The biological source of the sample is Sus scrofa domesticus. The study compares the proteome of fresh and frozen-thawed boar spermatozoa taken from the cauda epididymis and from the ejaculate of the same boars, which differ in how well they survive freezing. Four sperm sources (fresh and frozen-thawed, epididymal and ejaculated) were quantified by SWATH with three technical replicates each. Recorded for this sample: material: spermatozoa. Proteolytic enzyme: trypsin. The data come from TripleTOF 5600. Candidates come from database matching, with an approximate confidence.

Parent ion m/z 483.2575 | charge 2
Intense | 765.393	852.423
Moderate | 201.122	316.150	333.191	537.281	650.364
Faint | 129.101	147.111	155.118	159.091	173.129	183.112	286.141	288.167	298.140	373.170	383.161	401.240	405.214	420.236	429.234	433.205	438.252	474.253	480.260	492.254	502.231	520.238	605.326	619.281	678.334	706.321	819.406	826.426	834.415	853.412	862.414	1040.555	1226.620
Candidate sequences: {"LSDIGFWK": "99%"}
PTMs: none; Calculated mass: 964.5018 Da; Precursor mass error: -1.4 ppm; Share of listed intensity explained: 89%; Cleavages seen: 7 of 7; Order taken from the database: none
Assigned peaks: 147.111 -> y1, 333.191 -> y2, 480.260 -> y3, 537.281 -> y4, 650.364 -> y5, 765.393 -> y6, 852.423 -> y7, 201.122 -> b2, 316.150 -> b3, 429.234 -> b4, 819.406 -> b7, 129.101 -> y1-H2O, 834.415 -> y7-H2O, 183.112 -> b2-H2O, 298.140 -> b3-H2O, 173.129 -> a2, 401.240 -> a4, 474.253 -> precursor-H2O++, 286.141 -> int. DIG, 373.170 -> int. SDIG, 433.205 -> int. DIGF, 159.091 -> Imm-W